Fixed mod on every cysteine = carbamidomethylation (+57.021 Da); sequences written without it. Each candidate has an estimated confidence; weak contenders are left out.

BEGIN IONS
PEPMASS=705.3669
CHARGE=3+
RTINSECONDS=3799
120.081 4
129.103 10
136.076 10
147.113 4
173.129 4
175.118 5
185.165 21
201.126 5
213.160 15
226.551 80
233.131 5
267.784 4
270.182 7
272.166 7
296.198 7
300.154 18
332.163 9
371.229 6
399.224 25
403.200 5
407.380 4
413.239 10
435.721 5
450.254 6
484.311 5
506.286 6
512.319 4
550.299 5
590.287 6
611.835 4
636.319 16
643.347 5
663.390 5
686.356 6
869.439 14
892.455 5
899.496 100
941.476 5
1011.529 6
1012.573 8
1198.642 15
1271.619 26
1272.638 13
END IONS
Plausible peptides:
#1 LSLAEMVVPYAAPEHPHPR	90%
PTMs: none
Chemical formula: C96H148N26O26S
Calculated mass: 2113.0779 Da
Matched intensity: 20%
Bond coverage: 7 of 18
Precursor neutral mass: 2113.079 Da
Fragment assignments: 136.076 imm(Y), 173.129 a2, 175.118 y1, 201.126 b2, 296.198 b3-H2O, 506.286 y4, 636.319 y11++, 643.347 y5, 869.439 y7, 1011.529 y9, 1271.619 y11
Likely also present: VLGEIPIVASEQR, 2+, precursor 705.90. Ions: 213.160 b2, 270.182 b3, 399.224 b4, 590.287 y5, 899.496 y8, 1198.642 y11

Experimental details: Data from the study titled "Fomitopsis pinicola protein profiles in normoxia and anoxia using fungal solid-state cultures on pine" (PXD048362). Source species: Fomitopsis pinicola. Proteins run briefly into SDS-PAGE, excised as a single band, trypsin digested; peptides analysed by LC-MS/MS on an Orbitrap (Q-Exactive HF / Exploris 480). Peptides were generated by digestion with trypsin. Acquisition was done on Orbitrap Exploris 480.